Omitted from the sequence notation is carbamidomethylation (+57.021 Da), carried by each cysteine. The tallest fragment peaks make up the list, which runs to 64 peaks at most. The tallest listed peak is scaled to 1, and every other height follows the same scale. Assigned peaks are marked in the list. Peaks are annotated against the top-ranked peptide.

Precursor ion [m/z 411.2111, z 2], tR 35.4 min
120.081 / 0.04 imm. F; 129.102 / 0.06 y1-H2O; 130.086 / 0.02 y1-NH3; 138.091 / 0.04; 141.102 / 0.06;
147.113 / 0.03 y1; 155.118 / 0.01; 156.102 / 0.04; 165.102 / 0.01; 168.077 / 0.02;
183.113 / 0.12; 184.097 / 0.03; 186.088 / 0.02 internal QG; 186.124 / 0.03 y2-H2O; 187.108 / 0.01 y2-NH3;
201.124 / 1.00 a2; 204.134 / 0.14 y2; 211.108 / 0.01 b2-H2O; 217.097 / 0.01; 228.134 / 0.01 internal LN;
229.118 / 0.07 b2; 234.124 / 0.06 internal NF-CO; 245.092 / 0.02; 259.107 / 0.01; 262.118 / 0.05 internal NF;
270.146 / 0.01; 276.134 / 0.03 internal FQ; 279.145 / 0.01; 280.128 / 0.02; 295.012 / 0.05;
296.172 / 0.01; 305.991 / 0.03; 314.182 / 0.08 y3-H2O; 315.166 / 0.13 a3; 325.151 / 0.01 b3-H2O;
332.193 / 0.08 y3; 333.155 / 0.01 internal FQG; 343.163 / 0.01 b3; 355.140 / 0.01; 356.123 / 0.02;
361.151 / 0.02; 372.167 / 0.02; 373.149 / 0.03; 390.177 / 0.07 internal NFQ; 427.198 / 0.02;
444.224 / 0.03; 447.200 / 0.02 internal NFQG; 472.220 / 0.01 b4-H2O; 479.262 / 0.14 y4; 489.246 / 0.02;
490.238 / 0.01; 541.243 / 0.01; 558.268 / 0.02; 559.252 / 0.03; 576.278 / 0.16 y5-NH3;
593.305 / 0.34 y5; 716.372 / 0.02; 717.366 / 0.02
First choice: DLNFQGK
ID confidence: 0.99
Chemical formula: C36H56N10O12 | Error: -0.3 ppm | Bonds covered: 5 of 6

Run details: The sample material stems from Homo sapiens. Digestion: trypsin. Fragmentation type: HCD.